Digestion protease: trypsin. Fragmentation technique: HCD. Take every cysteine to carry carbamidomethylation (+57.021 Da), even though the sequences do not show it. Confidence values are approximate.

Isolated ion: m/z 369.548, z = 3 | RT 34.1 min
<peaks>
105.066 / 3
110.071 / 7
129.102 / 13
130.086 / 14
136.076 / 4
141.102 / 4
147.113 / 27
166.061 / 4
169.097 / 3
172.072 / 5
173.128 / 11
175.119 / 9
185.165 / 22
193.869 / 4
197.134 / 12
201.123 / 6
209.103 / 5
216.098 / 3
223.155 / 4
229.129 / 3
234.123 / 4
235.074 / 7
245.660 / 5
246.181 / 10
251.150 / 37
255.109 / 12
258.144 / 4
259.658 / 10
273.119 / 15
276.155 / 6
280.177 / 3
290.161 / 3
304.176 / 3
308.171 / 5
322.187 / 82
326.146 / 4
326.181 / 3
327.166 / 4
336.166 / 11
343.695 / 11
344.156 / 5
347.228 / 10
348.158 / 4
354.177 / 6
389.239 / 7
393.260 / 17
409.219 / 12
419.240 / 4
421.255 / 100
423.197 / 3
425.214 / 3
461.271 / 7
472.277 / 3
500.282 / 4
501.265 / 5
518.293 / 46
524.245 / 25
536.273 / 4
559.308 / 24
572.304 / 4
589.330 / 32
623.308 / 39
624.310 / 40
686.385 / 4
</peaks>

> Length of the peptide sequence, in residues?
Number of residues: 11.

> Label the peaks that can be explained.
y1 147.113, y2 246.181, y3 347.228, y4 461.271, y5 518.293, y6 589.330, y7 686.385, y7²⁺ 343.695, b2 251.150, b3 322.187, b4 421.255, b5²⁺ 259.658, y1-H2O 129.102, y1-NH3 130.086, y5-H2O 500.282, y5-NH3 501.265, y6-NH3 572.304, b3-H2O 304.176, a2 223.155, a4 393.260, internal PA-CO 141.102, internal PA 169.097, internal GN 172.072, internal TV-CO 173.128, internal TV 201.123, internal HA 209.103, internal NT 216.098, internal GNT-H2O 255.109, internal GNT 273.119, internal HAV 308.171, internal AGNT 344.156, immonium H 110.071

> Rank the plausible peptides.
LHAVPAGNTVK
Probability correct: 0.99
Other possibilities: nothing close

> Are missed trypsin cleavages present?
It has none.

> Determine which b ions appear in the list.
b2, b3, b4 and b5.

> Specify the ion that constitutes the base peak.
The peak at m/z 421.255 is assigned to b4, which represents the first 4 residues (LHAV), charge 1+.